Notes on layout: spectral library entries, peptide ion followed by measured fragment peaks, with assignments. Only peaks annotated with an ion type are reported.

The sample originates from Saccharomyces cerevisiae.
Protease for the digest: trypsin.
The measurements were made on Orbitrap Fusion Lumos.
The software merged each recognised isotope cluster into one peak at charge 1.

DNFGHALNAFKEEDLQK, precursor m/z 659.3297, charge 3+
• 258.145 [0.07] = y2-NH3
• 275.170 [0.10] = y2
• 388.256 [0.09] = y3
• 503.285 [0.06] = y4
• 761.372 [0.16] = y6
• 889.466 [0.13] = y7
• 1036.533 [0.12] = y8
• 1221.615 [0.10] = y10
• 1334.707 [0.06] = y11
• 1405.736 [0.15] = y12
• 1542.800 [0.23] = y13
• 1599.822 [0.59] = y14
• 1746.892 [0.32] = y15
• 1860.937 [0.27] = y16
• 1975.964 [1.00] = parent
Reliability: good, 90%

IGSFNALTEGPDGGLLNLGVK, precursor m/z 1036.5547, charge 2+
• 228.134 [0.03] = internal-LN
• 258.145 [0.07] = b3
• 262.119 [0.05] = internal-FN
• 299.172 [0.05] = internal-NAL
• 303.203 [0.13] = y3
• 333.156 [0.07] = internal-FNA
• 349.151 [0.04] = internal-SFN
• 406.173 [0.04] = internal-GSFN
• 416.287 [0.09] = y4
• 420.189 [0.04] = internal-SFNA
• 502.231 [0.13] = b5-NH3
• 513.305 [0.03] = y5-NH3
• 530.331 [0.20] = y5
• 572.284 [0.07] = b6-H2O
• 573.268 [0.17] = b6-NH3
• 590.294 [0.14] = b6
• 643.415 [0.13] = y6
• 675.384 [0.03] = a7
• 685.368 [0.04] = y14++
• 686.352 [0.04] = b7-NH3
• 703.378 [0.05] = b7
• 756.498 [0.03] = y7
• 786.413 [0.03] = b8-H2O
• 813.521 [0.05] = y8
• 870.542 [0.37] = y9
• 915.457 [0.05] = b9-H2O
• 972.476 [0.04] = b10-H2O
• 985.569 [0.04] = y10
• 1082.621 [0.38] = y11
• 1121.632 [0.04] = y12-H2O
• 1122.612 [0.05] = y12-NH3
• 1139.643 [1.00] = y12
• 1250.675 [0.12] = y13-H2O
• 1251.663 [0.05] = y13-NH3
• 1268.686 [0.42] = y13
• 1351.719 [0.05] = y14-H2O
• 1352.705 [0.03] = y14-NH3
• 1369.733 [0.97] = y14
• 1464.805 [0.06] = y15-H2O
• 1482.818 [0.43] = y15
• 1553.855 [0.18] = y16
• 1667.896 [0.10] = y17
Reliability: firm, 99%

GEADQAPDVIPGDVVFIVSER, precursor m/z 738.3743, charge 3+
• 187.071 [0.08] = b2
• 213.087 [0.07] = internal-PD
• 244.092 [0.06] = internal-DQ
• 270.109 [0.22] = internal-PGD
• 312.156 [0.13] = internal-PDV
• 369.177 [0.17] = internal-PGDV
• 391.195 [0.13] = y3
• 425.241 [0.07] = y7++
• 468.246 [0.09] = internal-PGDVV
• 490.263 [0.22] = y4
• 572.231 [0.09] = b6
• 603.348 [0.26] = y5
• 609.329 [0.17] = y11++
• 750.416 [0.73] = y6
• 849.483 [0.56] = y7
• 883.382 [0.24] = b9
• 948.554 [0.11] = y8
• 996.462 [0.22] = b10
• 1120.599 [0.19] = y10
• 1217.654 [1.00] = y11
Reliability: firm, 99%